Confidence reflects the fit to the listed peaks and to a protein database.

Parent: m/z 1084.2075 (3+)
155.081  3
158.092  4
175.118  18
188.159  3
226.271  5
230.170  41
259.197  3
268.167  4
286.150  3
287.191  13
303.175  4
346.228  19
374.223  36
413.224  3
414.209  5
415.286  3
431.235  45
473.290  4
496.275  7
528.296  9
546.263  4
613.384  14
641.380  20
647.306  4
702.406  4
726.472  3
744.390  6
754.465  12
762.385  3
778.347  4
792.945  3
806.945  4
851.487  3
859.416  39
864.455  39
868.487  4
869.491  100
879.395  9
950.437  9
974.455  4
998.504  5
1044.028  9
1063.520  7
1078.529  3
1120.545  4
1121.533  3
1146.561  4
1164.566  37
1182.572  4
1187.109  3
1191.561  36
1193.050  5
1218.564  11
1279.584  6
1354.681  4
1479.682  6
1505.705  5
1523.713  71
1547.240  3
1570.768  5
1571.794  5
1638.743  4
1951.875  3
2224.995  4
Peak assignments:
- b7, 869.491
- y13, 1523.713
- y3, 431.235
- intact tag, 230.170
- int(PC[Carbamidomethyl]EK[TMT6plex]D), 859.416
- b12++, 864.455
- y10, 1164.566
- b2, 374.223
- y18++, 1191.561
- b5, 641.380
- a2, 346.228
- y1, 175.118
- a5, 613.384
- b1, 287.191
- b6, 754.465
- b15++, 1044.028
- y7, 879.395
- b4, 528.296
- y8, 950.437
- int(PGLLD), 496.275
- y9, 1063.520
- y11, 1279.584
- int(PC[Carbamidomethyl]EK[TMT6plex]), 744.390
- y15++, 998.504
- y13-H2O, 1505.705
- y3-NH3, 414.209
- y6, 778.347
- int(PGL), 268.167
- y14, 1638.743
- y4, 546.263
- y5, 647.306
- int(K[TMT6plex]D), 473.290
- y10-H2O, 1146.561
- b11++, 806.945
- y1-NH3, 158.092
- y2, 303.175
- a1, 259.197
- b7-H2O, 851.487
- p-NH3+++, 1078.529
- int(PG), 155.081
- a6, 726.472
- y2-NH3, 286.150
- y3-H2O, 413.224
What it could be:
1) [TMT6plex]-GSPGLLDPC[Carbamidomethyl]EK[TMT6plex]DPFDTLATMTDQQR, 99%
Modifications: a TMT 6/10/11-plex tag on the N-terminus, carbamidomethylation on C9 and a TMT 6/10/11-plex tag on K11 | Molecular formula: C133[13C]8H226N34[15N]2O47S2 | Theoretical neutral mass: 3249.6052 Da | Precursor mass error: -1.4 ppm | Matched intensity: 88% | Bond coverage: 20 of 24 | Protein match: Zinc finger RNA-binding protein (ZFR, Q96KR1) | Protein positions: 983-1007 | Protein's organism: Homo sapiens | Measured neutral mass: 3249.601 Da

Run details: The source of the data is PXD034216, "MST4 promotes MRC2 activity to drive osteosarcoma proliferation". Species sampled: Homo sapiens. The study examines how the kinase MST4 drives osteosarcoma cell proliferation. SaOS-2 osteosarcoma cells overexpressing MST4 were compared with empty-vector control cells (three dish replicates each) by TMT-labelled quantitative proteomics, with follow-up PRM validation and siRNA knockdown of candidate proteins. Experimental condition: strain: SaOS-2; material: osteosarcoma cells; tmt mix: MST4 overexpression and empty vector control, three replicates each. Proteins were digested with trypsin. Fragment spectra were generated by HCD and measured on Orbitrap Fusion.